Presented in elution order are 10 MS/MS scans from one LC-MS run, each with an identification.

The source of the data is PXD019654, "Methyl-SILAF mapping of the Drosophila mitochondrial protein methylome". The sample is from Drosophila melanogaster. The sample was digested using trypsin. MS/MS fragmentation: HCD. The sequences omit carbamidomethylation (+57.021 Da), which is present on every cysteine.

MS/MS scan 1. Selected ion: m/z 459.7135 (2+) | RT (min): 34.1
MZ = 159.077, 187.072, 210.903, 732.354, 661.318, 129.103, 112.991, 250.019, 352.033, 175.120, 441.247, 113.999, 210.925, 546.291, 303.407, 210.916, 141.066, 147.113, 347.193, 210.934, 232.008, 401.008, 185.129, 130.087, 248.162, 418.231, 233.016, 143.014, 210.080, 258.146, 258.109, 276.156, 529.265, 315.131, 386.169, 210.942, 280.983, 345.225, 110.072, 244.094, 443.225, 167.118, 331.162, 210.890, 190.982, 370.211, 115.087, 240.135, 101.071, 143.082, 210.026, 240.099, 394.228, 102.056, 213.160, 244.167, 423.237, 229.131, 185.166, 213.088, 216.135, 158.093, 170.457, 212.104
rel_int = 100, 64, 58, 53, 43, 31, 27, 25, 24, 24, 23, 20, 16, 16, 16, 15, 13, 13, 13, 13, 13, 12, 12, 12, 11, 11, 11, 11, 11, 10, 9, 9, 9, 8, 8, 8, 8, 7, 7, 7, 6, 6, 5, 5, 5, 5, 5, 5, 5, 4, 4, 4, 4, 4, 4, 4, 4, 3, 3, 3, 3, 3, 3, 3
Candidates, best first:
1) DAADQAAEK - firm
Modifications: none; Chemical formula: C36H59N11O17; Share of listed intensity explained: 49%; Backbone bonds with an ion: 7 of 8; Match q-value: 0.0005; Observed mass: 917.412 Da
Assignments: 101.071 (imm. Q); 102.056 (imm. E); 115.087 (internal-AA-CO); 129.103 (y1-H2O); 130.087 (y1-NH3); 143.082 (internal-AA); 147.113 (y1); 159.077 (a2); 187.072 (b2); 240.099 (b3-H2O); 244.094 (internal-DQ); 258.109 (b3); 258.146 (y2-H2O); 276.156 (y2); 315.131 (internal-ADQ); 331.162 (y6^2); 347.193 (y3); 386.169 (internal-AADQ); 418.231 (y4); 529.265 (y5-NH3); 546.291 (y5); 661.318 (y6); 732.354 (y7)

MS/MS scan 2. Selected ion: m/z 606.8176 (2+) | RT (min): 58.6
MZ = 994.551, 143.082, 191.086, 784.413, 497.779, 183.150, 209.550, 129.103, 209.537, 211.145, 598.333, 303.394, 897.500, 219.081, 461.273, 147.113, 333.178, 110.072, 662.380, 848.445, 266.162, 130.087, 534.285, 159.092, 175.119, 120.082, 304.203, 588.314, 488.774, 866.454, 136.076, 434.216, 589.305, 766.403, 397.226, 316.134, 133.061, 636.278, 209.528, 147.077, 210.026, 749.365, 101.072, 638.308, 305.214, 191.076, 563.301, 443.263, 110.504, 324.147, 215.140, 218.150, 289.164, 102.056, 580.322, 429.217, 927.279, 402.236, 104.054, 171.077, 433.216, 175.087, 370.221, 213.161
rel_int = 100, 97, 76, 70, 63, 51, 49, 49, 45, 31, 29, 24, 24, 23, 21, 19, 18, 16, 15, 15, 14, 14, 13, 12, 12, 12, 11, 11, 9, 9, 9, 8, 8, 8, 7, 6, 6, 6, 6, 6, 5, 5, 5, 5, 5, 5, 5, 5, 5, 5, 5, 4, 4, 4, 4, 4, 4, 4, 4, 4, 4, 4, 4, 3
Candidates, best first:
1) SMPLWHKGEK - firm
Modifications: none; Chemical formula: C55H85N15O14S; Share of listed intensity explained: 64%; Backbone bonds with an ion: 8 of 9; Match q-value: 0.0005; Observed mass: 1211.621 Da
Assignments: 102.056 (imm. E); 104.054 (imm. M); 110.072 (imm. H); 129.103 (y1-H2O); 130.087 (y1-NH3); 147.113 (y1); 159.092 (imm. W); 183.150 (internal-PL-CO); 191.086 (a2); 211.145 (internal-PL); 219.081 (b2); 266.162 (internal-HK); 316.134 (b3); 324.147 (internal-WH); 333.178 (y3); 397.226 (internal-PLW); 429.217 (b4); 443.263 (y4-H2O); 461.273 (y4); 488.774 (y8-H2O^2); 497.779 (y8^2); 534.285 (internal-PLWH); 563.301 (y9^2); 580.322 (y5-H2O); 598.333 (y5); 662.380 (internal-PLWHK); 766.403 (y6-H2O); 784.413 (y6); 897.500 (y7); 994.551 (y8)

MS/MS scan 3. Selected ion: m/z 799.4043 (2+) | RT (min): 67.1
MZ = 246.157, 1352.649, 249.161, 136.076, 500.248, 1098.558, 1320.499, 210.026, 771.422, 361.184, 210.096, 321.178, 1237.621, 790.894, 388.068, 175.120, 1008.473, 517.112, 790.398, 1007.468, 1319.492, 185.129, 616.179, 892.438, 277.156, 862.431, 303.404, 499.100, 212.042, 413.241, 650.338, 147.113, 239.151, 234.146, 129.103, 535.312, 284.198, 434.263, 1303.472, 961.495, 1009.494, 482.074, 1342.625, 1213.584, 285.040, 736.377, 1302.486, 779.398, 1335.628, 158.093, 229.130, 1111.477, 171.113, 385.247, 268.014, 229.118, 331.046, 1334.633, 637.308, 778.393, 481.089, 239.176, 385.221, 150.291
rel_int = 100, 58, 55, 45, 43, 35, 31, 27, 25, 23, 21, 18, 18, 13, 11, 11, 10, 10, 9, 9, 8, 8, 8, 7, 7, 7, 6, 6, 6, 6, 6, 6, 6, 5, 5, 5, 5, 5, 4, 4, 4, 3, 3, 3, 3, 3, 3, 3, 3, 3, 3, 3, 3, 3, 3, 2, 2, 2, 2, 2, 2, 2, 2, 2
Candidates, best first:
1) VREDHVSSVLDDAR - firm
Modifications: none; Chemical formula: C65H108N22O25; Share of listed intensity explained: 48%; Backbone bonds with an ion: 8 of 13; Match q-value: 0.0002; Observed mass: 1596.794 Da
Assignments: 158.093 (y1-NH3); 175.120 (y1); 229.118 (internal-LD); 229.130 (y2-NH3); 239.151 (b2-NH3); 246.157 (y2); 361.184 (y3); 385.221 (b3); 500.248 (b4); 637.308 (b5); 736.377 (b6); 790.398 (p-H2O^2); 790.894 (p-NH3^2); 862.431 (y8); 892.438 (b8-H2O); 961.495 (y9); 1098.558 (y10); 1213.584 (y11); 1237.621 (b11); 1334.633 (b12-H2O); 1335.628 (b12-NH3); 1342.625 (y12); 1352.649 (b12)

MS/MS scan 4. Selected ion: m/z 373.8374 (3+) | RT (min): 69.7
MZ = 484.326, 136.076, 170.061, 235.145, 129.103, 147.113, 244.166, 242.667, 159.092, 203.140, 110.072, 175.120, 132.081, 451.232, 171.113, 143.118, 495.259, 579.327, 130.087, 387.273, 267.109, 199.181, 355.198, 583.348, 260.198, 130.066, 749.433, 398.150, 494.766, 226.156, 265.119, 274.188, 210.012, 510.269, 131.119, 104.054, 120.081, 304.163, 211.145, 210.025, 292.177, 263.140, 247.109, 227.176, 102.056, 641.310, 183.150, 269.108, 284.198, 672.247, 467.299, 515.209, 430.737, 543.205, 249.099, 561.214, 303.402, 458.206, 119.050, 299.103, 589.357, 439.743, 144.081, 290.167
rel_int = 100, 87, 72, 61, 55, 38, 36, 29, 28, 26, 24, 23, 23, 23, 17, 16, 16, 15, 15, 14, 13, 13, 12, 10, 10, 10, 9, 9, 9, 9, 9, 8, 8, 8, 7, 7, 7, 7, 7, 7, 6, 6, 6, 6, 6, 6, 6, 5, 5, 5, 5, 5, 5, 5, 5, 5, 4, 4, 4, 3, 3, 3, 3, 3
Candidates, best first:
1) WEYMHEPK - firm
Modifications: none; Chemical formula: C52H70N12O14S; Share of listed intensity explained: 34%; Backbone bonds with an ion: 4 of 7; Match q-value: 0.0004; Observed mass: 1118.490 Da
Assignments: 102.056 (imm. E); 104.054 (imm. M); 110.072 (imm. H); 129.103 (y1-H2O); 130.087 (y1-NH3); 136.076 (imm. Y); 147.113 (y1); 159.092 (imm. W); 226.156 (y2-H2O); 244.166 (y2); 355.198 (y3-H2O); 398.150 (internal-MHE); 458.206 (y7-H2O^2); 510.269 (y4); 561.214 (internal-EYMH); 641.310 (y5)

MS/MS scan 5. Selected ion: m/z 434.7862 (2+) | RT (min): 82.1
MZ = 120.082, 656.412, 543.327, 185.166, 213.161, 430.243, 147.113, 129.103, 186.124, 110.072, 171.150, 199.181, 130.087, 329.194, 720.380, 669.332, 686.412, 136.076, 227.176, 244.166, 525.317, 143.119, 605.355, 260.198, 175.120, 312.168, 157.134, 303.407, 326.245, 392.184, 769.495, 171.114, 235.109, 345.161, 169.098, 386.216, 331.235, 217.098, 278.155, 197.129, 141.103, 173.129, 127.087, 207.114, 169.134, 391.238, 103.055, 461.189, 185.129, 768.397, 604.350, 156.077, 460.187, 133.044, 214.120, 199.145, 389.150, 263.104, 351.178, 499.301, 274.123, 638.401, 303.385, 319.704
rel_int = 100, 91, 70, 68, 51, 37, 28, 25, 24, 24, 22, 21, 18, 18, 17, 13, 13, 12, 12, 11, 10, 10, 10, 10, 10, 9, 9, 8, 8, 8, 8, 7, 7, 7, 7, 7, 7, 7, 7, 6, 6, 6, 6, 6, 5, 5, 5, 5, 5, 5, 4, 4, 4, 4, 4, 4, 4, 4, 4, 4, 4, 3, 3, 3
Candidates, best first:
1) VLILTPGR - firm
Modifications: none; Chemical formula: C40H73N11O10; Share of listed intensity explained: 45%; Backbone bonds with an ion: 6 of 7; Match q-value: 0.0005; Observed mass: 867.558 Da
Assignments: 175.120 (y1); 185.166 (a2); 199.181 (internal-LI-CO); 207.114 (y4-NH3^2); 213.161 (b2); 227.176 (internal-LI); 312.168 (y3-NH3); 319.704 (y6-H2O^2); 326.245 (b3); 329.194 (y3); 430.243 (y4); 525.317 (y5-H2O); 543.327 (y5); 638.401 (y6-H2O); 656.412 (y6); 769.495 (y7)

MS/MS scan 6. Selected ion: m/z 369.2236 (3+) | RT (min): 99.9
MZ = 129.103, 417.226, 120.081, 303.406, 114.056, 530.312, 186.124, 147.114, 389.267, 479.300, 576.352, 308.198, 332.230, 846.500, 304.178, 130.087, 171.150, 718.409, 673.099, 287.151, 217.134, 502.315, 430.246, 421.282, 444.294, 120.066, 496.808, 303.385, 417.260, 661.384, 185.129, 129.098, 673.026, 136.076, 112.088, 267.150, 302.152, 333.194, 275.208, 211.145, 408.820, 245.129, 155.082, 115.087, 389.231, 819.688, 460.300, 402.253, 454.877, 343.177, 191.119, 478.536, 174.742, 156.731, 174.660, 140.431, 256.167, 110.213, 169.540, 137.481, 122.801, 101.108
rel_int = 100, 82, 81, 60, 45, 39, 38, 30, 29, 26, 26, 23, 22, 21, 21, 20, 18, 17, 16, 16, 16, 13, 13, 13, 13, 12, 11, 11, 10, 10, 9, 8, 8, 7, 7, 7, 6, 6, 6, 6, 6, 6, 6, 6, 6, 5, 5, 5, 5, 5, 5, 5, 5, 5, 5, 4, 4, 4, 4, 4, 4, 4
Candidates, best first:
1) (+42.01)-AFRIPFGKK - firm
Modifications: acetylation on the N-terminus; Chemical formula: C54H84N14O11; Share of listed intensity explained: 54%; Backbone bonds with an ion: 7 of 8; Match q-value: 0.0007; Observed mass: 1104.649 Da
Assignments: 101.108 (imm. K); 112.088 (imm. R-NH3); 114.056 (b1); 120.081 (imm. F); 129.103 (y1-H2O); 130.087 (y1-NH3); 147.114 (y1); 275.208 (y2); 302.152 (internal-PFG); 332.230 (y3); 333.194 (internal-FGK); 389.231 (a3); 417.226 (b3); 417.260 (internal-FRI); 430.246 (internal-PFGK); 479.300 (y4); 496.808 (y8^2); 502.315 (a4); 530.312 (b4); 576.352 (y5)

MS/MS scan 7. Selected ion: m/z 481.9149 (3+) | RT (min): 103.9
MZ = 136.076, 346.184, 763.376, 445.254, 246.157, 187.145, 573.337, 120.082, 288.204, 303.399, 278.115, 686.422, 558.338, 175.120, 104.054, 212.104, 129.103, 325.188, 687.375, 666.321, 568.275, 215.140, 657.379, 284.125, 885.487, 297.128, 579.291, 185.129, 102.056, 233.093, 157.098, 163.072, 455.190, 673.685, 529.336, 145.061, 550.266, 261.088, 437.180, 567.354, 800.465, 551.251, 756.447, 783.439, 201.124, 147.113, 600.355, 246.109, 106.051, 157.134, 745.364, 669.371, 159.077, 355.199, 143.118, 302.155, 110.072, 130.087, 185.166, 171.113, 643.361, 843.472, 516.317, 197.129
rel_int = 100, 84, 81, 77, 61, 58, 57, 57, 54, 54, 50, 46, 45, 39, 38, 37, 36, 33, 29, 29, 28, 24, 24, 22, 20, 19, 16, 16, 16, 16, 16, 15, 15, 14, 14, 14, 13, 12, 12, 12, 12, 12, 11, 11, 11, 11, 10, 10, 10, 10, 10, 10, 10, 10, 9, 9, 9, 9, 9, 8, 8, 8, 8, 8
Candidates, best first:
1) ENPNLIPSAFDAR - firm
Modifications: none; Chemical formula: C63H98N18O21; Share of listed intensity explained: 26%; Backbone bonds with an ion: 7 of 12; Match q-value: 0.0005; Observed mass: 1442.723 Da
Assignments: 102.056 (a1); 120.082 (imm. F); 175.120 (y1); 246.157 (y2); 325.188 (internal-PNL); 437.180 (b4-H2O); 455.190 (b4); 550.266 (b5-H2O); 551.251 (b5-NH3); 568.275 (b5); 579.291 (y5); 666.321 (y6); 745.364 (y7-H2O); 763.376 (y7)

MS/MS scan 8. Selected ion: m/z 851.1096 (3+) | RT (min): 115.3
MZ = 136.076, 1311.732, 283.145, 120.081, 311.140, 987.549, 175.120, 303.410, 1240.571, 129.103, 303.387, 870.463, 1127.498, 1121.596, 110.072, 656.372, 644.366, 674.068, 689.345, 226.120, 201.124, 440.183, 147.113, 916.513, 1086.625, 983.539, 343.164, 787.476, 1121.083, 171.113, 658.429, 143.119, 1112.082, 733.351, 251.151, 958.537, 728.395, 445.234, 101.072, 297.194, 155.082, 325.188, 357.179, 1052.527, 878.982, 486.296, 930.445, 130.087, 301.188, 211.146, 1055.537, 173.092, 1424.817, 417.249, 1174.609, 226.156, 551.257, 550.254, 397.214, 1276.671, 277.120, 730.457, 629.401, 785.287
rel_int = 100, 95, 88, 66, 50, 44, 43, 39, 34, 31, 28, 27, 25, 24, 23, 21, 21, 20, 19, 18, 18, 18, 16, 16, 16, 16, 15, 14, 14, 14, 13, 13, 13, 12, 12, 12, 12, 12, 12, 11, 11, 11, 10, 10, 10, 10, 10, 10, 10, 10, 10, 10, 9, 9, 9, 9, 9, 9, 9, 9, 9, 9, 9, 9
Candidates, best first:
1) YFEEQVGHHLPGAVAEELRELK - good
Modifications: none; Chemical formula: C115H175N31O35; Share of listed intensity explained: 66%; Backbone bonds with an ion: 10 of 21; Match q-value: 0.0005; Observed mass: 2550.307 Da
Assignments: 101.072 (imm. Q); 110.072 (imm. H); 120.081 (imm. F); 129.103 (y1-H2O); 130.087 (y1-NH3); 136.076 (imm. Y); 143.119 (internal-AV-CO); 147.113 (y1); 155.082 (internal-PG); 171.113 (internal-AV); 211.146 (internal-LP); 226.120 (internal-PGA); 251.151 (internal-HL); 277.120 (internal-FE); 283.145 (a2); 311.140 (b2); 325.188 (internal-PGAV); 357.179 (internal-EQV); 440.183 (b3); 445.234 (internal-GHHL); 656.372 (y12^2); 658.429 (y5); 733.351 (b13^2); 787.476 (y6); 916.513 (y7); 983.539 (y18-NH3^2); 987.549 (y8); 1086.625 (y9); 1112.082 (y20-H2O^2); 1121.083 (y20^2); 1127.498 (b9); 1240.571 (b10); 1311.732 (y12); 1424.817 (y13)

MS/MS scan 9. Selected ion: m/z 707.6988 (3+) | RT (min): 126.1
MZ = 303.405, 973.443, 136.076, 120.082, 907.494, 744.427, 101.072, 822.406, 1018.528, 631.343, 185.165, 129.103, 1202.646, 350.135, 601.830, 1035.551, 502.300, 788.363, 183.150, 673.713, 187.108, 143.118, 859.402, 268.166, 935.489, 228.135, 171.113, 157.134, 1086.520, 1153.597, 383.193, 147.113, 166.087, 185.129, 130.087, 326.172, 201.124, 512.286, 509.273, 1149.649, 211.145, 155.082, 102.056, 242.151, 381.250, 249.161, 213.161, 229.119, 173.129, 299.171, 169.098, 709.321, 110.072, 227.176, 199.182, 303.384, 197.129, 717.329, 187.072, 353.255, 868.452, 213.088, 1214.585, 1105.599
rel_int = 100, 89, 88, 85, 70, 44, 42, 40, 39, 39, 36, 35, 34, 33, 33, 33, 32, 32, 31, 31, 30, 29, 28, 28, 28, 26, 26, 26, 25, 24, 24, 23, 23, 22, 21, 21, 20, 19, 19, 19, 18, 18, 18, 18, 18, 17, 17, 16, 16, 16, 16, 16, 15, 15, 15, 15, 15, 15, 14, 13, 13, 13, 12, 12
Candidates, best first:
1) KGMADVDAAGGIQYLENQLK - firm
Modifications: none; Chemical formula: C91H149N25O31S; Share of listed intensity explained: 42%; Backbone bonds with an ion: 10 of 19; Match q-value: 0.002; Observed mass: 2120.075 Da
Assignments: 101.072 (imm. Q); 102.056 (imm. E); 129.103 (y1-H2O); 130.087 (y1-NH3); 136.076 (imm. Y); 147.113 (y1); 169.098 (b2-NH3); 228.135 (internal-GGI); 299.171 (internal-GIQ); 502.300 (y4); 509.273 (y8-H2O^2); 631.343 (y5); 717.329 (b7); 744.427 (y6); 788.363 (b8); 859.402 (b9); 907.494 (y7); 973.443 (b11); 1018.528 (y8-NH3); 1035.551 (y8); 1086.520 (b12); 1214.585 (b13)

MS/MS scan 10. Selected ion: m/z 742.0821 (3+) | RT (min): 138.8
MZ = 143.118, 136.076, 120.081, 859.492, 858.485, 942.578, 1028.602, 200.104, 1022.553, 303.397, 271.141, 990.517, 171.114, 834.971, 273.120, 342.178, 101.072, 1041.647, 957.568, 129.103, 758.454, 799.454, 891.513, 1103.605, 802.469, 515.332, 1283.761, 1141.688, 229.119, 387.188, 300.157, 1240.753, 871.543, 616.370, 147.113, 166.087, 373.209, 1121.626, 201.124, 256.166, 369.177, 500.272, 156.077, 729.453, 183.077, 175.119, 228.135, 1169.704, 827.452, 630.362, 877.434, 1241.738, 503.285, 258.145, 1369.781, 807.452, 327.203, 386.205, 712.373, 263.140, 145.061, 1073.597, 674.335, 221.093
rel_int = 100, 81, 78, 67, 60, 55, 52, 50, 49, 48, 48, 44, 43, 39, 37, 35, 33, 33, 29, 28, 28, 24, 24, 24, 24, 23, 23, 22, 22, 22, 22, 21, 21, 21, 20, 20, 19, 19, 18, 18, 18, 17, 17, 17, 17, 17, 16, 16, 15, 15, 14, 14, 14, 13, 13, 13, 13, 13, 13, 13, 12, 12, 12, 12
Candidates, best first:
1) LDKELIDYIVYGSVIQEVK - firm
Modifications: none; Chemical formula: C103H166N22O32; Share of listed intensity explained: 28%; Backbone bonds with an ion: 10 of 18; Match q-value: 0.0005; Observed mass: 2223.224 Da
Assignments: 101.072 (imm. Q); 129.103 (y1-H2O); 136.076 (imm. Y); 147.113 (y1); 201.124 (a2); 229.119 (b2); 503.285 (y4); 616.370 (y5); 799.454 (a7); 802.469 (y7); 827.452 (b7); 859.492 (y8); 990.517 (b8); 1022.553 (y9); 1103.605 (b9); 1121.626 (y10)